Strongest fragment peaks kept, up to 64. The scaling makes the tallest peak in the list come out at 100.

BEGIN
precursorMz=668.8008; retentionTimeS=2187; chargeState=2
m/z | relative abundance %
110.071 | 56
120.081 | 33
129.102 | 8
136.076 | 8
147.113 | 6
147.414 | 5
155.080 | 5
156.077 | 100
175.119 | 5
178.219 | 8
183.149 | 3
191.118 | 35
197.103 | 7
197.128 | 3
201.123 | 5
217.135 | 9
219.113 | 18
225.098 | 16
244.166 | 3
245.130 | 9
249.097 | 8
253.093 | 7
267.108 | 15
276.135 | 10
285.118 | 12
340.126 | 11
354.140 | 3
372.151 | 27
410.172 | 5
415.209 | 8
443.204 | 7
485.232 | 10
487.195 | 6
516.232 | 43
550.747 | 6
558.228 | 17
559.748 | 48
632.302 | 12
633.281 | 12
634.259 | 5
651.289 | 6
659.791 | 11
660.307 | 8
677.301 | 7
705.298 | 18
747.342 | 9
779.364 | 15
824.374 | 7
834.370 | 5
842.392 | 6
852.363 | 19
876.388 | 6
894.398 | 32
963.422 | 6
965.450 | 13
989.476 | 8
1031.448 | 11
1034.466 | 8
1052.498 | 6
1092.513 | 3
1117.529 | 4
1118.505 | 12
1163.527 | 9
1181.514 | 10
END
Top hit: AFSHDFFLSEH
Match confidence: 0.99
Modified residues: none
Monoisotopic mass: 1335.5884 Da
Backbone bonds with an ion: 10 of 10
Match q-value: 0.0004
Cleavage: one end was not made by the enzyme
Residues the ladder does not order: none
What each peak is:
110.07	H immonium
120.08	F immonium
156.08	y1
191.12	a2
197.10	internal-SH-28
201.12	internal-LS
219.11	b2
225.10	internal-SH
253.09	internal-HD
267.11	y2-18
285.12	y2
340.13	internal-SHD
354.14	y3-18
372.15	y3
410.17	internal-DFF
415.21	a4
443.20	b4
485.23	y4
487.20	internal-FSHD
516.23	y8^2
550.75	y9-18^2
558.23	b5
559.75	y9^2
632.30	y5
633.28	y10^2
659.79	prec-18^2
677.30	a6
705.30	b6
779.36	y6
824.37	a7
852.36	b7
876.39	y7-18
894.40	y7
965.45	b8
1031.45	y8
1034.47	b9-18
1163.53	b10-18
1181.51	b10

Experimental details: Recorded for this sample: run type: standard; material: synthetic tryptic peptide pool. Spectra were recorded on Orbitrap Fusion ETD using HCD fragmentation. Origin: chemical peptide synthesis.